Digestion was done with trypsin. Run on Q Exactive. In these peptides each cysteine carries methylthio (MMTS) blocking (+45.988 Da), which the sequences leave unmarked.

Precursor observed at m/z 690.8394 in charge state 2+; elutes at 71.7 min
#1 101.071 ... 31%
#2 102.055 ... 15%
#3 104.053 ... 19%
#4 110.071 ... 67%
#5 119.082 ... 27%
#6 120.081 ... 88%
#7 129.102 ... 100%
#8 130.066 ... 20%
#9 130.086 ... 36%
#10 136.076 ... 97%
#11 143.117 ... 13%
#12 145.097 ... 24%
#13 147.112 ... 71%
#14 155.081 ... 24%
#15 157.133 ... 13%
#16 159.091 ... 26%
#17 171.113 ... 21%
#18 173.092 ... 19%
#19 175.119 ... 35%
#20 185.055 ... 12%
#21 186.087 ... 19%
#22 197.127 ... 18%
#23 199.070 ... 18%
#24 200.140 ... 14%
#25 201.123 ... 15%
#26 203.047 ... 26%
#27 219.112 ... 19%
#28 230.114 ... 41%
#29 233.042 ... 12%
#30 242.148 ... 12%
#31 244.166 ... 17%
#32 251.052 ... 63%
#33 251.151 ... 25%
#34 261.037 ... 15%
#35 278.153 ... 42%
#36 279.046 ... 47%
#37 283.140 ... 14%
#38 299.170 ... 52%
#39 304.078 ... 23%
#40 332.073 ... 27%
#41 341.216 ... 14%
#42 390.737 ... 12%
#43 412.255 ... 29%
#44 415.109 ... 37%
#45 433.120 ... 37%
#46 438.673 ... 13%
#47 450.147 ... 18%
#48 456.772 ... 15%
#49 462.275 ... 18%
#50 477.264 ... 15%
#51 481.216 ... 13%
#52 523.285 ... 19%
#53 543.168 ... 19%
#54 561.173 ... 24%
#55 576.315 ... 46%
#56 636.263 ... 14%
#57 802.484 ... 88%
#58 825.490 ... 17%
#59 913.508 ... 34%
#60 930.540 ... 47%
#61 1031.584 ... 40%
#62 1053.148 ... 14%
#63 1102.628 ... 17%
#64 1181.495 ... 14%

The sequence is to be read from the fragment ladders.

Precursor m/z = 690.8394, charge = 2+, neutral mass = 1379.664 Da.

The y ions, taken from the C-terminus, build up from water plus a proton (19.018):
y1 147.112: +128.094 = K
y2 278.153: +131.041 = M
y4 462.275: +184.122 = a gap that fits A + L/I (order open)
y5 576.315: +114.040 = N
y7 802.484: +226.169 = tentatively L/I + L/I
y8 930.540: +128.056 = Q
y9 1031.584: +101.044 = T
y10 1102.628: +71.044 = A
From the last y ion up to MH+: 278.04 = a gap that fits C(+45.99) + E (order open)

So far the sequence reads [gap 278.04]ATQ[gap 226.169]N[gap 184.122]MK, with masses in place of the unread parts.

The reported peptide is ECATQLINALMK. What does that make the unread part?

278.04 Da is EC[Methylthio], whose residues add up to 278.039.
226.169 Da is LI, whose residues add up to 226.168.
184.122 Da is AL, whose residues add up to 184.121.
Whole peptide: calculated 1379.661 Da, measured 1379.664.

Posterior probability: 0.99
Peak labels: 147.11 = y(1) +K; 278.15 = y(2) +M; 462.28 = y(4) +AL; 576.32 = y(5) +N; 802.48 = y(7) +LI; 930.54 = y(8) +Q; 1031.58 = y(9) +T; 1102.63 = y(10) +A; 279.05 = b(2) +EC; 129.10 = y(1)-H2O; 130.09 = y(1)-NH3; 913.51 = y(8)-NH3; 261.04 = b(2)-H2O; 332.07 = b(3)-H2O; 433.12 = b(4)-H2O; 561.17 = b(5)-H2O; 102.06 = a(1); 251.05 = a(2); 299.17 = int INA; 341.22 = int LIN; 412.26 = int LINA; 450.15 = int CATQ; 101.07 = imm(Q); 104.05 = imm(M)